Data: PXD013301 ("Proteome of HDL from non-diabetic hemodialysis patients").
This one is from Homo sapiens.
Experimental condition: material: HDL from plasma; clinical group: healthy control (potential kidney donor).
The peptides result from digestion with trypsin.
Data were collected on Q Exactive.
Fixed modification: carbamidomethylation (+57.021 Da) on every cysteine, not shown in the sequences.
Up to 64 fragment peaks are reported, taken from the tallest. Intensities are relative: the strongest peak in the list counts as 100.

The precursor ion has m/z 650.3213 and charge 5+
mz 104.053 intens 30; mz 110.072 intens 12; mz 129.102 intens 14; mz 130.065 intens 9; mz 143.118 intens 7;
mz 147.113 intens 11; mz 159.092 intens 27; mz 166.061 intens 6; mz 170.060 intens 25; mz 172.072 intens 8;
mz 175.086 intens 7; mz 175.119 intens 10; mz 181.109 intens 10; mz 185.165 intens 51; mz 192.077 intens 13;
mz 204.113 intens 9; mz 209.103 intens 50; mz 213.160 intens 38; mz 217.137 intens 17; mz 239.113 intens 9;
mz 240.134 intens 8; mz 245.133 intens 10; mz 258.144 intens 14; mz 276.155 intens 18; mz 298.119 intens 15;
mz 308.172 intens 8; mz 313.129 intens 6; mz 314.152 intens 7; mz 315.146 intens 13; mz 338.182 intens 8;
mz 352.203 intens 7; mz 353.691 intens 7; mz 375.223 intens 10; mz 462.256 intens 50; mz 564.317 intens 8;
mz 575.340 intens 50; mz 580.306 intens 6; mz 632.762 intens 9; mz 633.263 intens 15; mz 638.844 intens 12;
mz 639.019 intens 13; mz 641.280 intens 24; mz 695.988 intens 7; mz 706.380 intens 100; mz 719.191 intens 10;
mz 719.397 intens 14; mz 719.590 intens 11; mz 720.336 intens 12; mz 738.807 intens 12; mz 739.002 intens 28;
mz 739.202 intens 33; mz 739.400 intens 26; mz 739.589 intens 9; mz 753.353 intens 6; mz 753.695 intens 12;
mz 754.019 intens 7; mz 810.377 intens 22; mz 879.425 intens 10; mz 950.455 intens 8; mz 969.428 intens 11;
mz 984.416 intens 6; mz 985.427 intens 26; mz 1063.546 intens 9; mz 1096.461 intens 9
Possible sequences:
1. VLVDHFGYTKDDKHEQDMVNGIMLSVEK	probable, 90%
Formula: C142H223N37O46S2
Precursor error: +0.4 ppm
Share of listed intensity explained: 46%
Protein match: Apolipoprotein B-100 (APOB, P04114)
Residues: 733-760
Neutral mass: 3246.570 Da
Order not shown by the fragments: V1-L2, V3-H5, F6-M18, N20-G21
Peak identities:
* 706.380 = y6+
* 185.165 = a2+
* 575.340 = y5+
* 462.256 = y4+
* 213.160 = b2+
* 104.053 = imm(M)
* 810.377 = b21+++
* 276.155 = y2+
* 217.137 = internal IM-CO
* 129.102 = y1-H2O+
* 258.144 = y2-H2O+
* 720.336 = b18+++
* 110.072 = imm(H)
* 147.113 = y1+
* 375.223 = y3+
* 245.133 = internal IM
* 172.072 = internal NG
* 564.317 = b5+
* 353.691 = y6++
* 753.353 = b19+++